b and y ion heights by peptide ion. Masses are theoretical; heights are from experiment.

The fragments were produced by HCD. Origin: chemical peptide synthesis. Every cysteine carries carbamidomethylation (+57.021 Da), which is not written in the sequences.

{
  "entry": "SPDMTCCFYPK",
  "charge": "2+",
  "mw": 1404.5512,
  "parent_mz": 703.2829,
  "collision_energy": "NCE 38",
  "mzs": [147.113,185.092,244.166,300.119,407.229,431.159,532.207,554.297,714.328,874.359,975.406,1106.447,1221.474],
  "intensities": [35,39,100,75,25,5,2,3,8,12,16,10,12],
  "ion": ["y_1","b_2","y_2","b_3","y_3","b_4","b_5","y_4","y_5","y_6","y_7","y_8","y_9"]
}

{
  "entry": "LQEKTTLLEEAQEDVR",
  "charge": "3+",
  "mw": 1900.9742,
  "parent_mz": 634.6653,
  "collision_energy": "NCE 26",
  "mzs": [175.119,242.150,274.187,323.661,359.180,371.193,389.214,407.737,423.701,464.279,488.223,499.287,518.257,528.800,544.765,593.322,628.840,646.315,701.383,717.353,757.391,766.402,814.467,830.923,846.395,927.551,975.438,1056.594,1088.522,1256.673],
  "intensities": [17,34,52,13,13,8,24,12,3,13,4,2,53,34,7,40,4,100,13,94,4,3,58,27,85,38,64,17,10,2],
  "ion": ["y_1","b_2","y_2","y_5²⁺","y_6²⁺","b_3","y_3","b_7²⁺","y_7²⁺","b_8²⁺","y_8²⁺","b_4","y_4","b_9²⁺","y_9²⁺","b_10²⁺","b_11²⁺","y_5","b_6","y_6","b_13²⁺","y_13²⁺","b_7","y_14²⁺","y_7","b_8","y_8","b_9","y_9","b_11"]
}

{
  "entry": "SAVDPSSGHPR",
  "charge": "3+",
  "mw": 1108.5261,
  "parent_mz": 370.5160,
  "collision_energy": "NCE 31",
  "mzs": [159.076,175.119,205.119,233.630,258.145,272.172,277.146,320.662,369.188,409.231,426.702,553.284,640.316,737.369,852.396],
  "intensities": [37,12,2,2,2,34,5,8,59,6,6,59,100,44,4],
  "ion": ["b_2","y_1","y_3²⁺","y_4²⁺","b_3","y_2","y_5²⁺","y_6²⁺","y_7²⁺","y_3","y_8²⁺","y_5","y_6","y_7","y_8"]
}

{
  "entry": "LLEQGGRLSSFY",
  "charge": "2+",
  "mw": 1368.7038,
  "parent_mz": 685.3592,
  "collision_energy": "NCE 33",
  "mzs": [182.081,227.175,329.150,356.218,416.182,484.277,754.421,772.399,829.420,867.505,886.442,954.537,1014.500,1041.569,1143.543,1188.637,1256.627],
  "intensities": [48,71,22,12,2,2,11,4,14,5,100,11,81,26,99,7,11],
  "ion": ["y_1","b_2","y_2","b_3","y_3","b_4","b_7","y_6","y_7","b_8","y_8","b_9","y_9","b_10","y_10","b_11","y_11"]
}

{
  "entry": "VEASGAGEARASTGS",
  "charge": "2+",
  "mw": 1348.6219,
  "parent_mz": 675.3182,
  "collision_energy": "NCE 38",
  "mzs": [106.050,163.071,229.118,264.119,300.155,351.151,387.187,444.209,561.263,572.267,578.289,649.326,778.369,835.390,906.428,928.448,963.449,1050.481,1086.517,1121.518,1187.565,1250.561],
  "intensities": [3,6,100,3,19,1,2,2,2,1,6,34,9,58,23,3,48,48,2,51,1,7],
  "ion": ["y_1","y_2","b_2","y_3","b_3","y_4","b_4","b_5","y_13²⁺","b_7","y_6","y_7","y_8","y_9","y_10","b_10","y_11","y_12","b_12","y_13","b_13","y_14"]
}

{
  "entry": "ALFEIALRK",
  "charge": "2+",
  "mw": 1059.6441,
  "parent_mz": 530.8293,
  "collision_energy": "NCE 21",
  "mzs": [147.113,185.128,303.214,332.197,365.235,416.298,438.769,457.777,461.239,487.335,495.311,574.324,600.419,645.361,729.462,876.530,914.546],
  "intensities": [7,21,3,9,2,9,100,6,16,26,9,3,22,5,28,38,12],
  "ion": ["y_1","b_2","y_2","b_3","y_6²⁺","y_3","y_7²⁺","b_8²⁺","b_4","y_4","y_8²⁺","b_5","y_5","b_6","y_6","y_7","b_8"]
}

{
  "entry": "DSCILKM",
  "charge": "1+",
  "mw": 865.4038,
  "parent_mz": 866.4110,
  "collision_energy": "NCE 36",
  "mzs": [150.058,203.066,278.153,363.097,391.237,476.181,504.321,589.265,664.352,717.360],
  "intensities": [2,4,39,100,16,32,2,5,2,2],
  "ion": ["y_1","b_2","y_2","b_3","y_3","b_4","y_4","b_5","y_5","b_6"]
}

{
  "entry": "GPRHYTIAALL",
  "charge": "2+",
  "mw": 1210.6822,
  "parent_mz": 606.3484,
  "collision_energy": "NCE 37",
  "mzs": [132.102,155.081,245.186,311.183,356.680,413.222,448.242,448.741,484.259,611.305,712.353,825.437,896.474,967.511],
  "intensities": [37,12,27,7,79,52,10,100,55,11,42,8,25,56],
  "ion": ["y_1","b_2","y_2","b_3","b_6²⁺","b_7²⁺","b_4","b_8²⁺","b_9²⁺","b_5","b_6","b_7","b_8","b_9"]
}

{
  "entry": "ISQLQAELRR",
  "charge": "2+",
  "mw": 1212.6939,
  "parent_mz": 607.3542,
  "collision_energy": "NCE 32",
  "mzs": [175.119,201.123,329.182,331.220,386.725,442.266,443.267,444.304,507.296,550.812,570.325,644.384,770.404,772.442,885.526,1039.589],
  "intensities": [93,15,43,4,5,17,17,37,43,100,4,27,5,30,16,50],
  "ion": ["y_1","b_2","b_3","y_2","y_6²⁺","b_4","y_7²⁺","y_3","y_8²⁺","y_9²⁺","b_5","y_5","b_7","y_6","y_7","b_9"]
}

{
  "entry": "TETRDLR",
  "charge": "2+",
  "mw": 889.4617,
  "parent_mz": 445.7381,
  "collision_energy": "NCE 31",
  "mzs": [175.119,288.203,603.273,716.357],
  "intensities": [100,8,70,34],
  "ion": ["y_1","y_2","b_5","b_6"]
}

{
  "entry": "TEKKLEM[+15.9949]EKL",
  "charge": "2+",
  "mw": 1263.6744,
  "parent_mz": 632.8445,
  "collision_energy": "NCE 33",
  "mzs": [231.098,260.197,487.287,517.799,536.275,567.297,600.372,665.317,729.414,778.401,906.496,1005.492,1034.591],
  "intensities": [40,59,29,100,23,76,26,33,28,44,80,26,29],
  "ion": ["b_2","y_2","b_4","y_8²⁺","y_4","b_9²⁺","b_5","y_5","b_6","y_6","y_7","b_8","y_8"]
}

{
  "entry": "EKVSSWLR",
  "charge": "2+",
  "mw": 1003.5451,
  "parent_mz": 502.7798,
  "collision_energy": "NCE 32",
  "mzs": [175.119,258.145,281.161,288.203,357.213,374.211,438.259,444.245,474.282,561.314,648.346,747.415,875.510],
  "intensities": [12,6,1,5,14,1,10,1,9,20,100,92,1],
  "ion": ["y_1","b_2","y_4²⁺","y_2","b_3","y_6²⁺","y_7²⁺","b_4","y_3","y_4","y_5","y_6","y_7"]
}

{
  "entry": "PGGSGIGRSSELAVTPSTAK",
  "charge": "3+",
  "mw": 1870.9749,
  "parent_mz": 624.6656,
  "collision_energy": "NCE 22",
  "mzs": [147.113,155.081,212.103,299.135,428.717,469.241,493.239,503.282,549.781,585.299,604.330,634.833,685.357,702.378,703.398,774.436,787.431,830.947,859.458,863.442,887.968,985.470],
  "intensities": [6,14,8,12,4,11,24,30,64,100,47,55,32,25,57,38,20,11,40,9,65,8],
  "ion": ["y_1","b_2","b_3","b_4","b_10²⁺","b_6","b_11²⁺","y_5","b_12²⁺","b_13²⁺","y_6","b_14²⁺","b_15²⁺","y_14²⁺","y_7","y_8","y_16²⁺","y_17²⁺","y_18²⁺","b_19²⁺","y_19²⁺","b_11"]
}